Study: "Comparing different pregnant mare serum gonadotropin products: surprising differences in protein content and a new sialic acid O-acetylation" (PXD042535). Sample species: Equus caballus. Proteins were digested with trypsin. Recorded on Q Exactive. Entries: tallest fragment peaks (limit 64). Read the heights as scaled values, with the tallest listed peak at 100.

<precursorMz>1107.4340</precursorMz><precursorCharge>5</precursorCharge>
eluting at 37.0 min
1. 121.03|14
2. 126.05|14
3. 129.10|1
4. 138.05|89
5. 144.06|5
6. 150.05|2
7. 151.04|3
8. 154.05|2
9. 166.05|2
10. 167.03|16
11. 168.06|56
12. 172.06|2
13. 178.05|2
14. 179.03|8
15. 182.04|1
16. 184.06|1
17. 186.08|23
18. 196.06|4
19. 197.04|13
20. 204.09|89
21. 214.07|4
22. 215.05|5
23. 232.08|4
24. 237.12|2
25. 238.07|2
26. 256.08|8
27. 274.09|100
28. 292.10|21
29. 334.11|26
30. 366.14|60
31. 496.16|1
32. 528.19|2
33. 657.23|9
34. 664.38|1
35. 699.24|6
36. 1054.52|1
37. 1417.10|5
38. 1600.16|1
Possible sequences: unknown
Precursor neutral mass: 5532.134 Da